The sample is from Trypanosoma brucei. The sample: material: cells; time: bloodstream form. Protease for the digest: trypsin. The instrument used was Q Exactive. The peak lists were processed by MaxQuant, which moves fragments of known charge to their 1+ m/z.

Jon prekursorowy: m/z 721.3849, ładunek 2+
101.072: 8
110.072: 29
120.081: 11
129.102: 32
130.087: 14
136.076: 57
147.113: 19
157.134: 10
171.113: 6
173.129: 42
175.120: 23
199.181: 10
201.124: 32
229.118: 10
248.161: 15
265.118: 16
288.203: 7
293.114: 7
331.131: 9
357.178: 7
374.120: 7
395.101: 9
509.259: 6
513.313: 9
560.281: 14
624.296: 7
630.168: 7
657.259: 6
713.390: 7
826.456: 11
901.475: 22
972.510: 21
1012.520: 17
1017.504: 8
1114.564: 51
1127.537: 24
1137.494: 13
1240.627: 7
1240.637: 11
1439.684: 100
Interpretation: VEQLASTAEPLQR [0.99]
Modifications: none; Monoisotopic mass: 1440.7573 Da; Precursor mass error: -1.4 ppm; Share of listed intensity explained: 19%; From protein: Uncharacterized protein (Tb07.10C21.530, Q582G5); Protein positions: 867-879; Protein's organism: Trypanosoma brucei; Neutral mass: 1440.755 Da
Identified fragments:
175.120 → y1
513.313 → y4
713.390 → y6
901.475 → y8
972.510 → y9
229.118 → b2
357.178 → b3
201.124 → a2
101.072 → immonium Q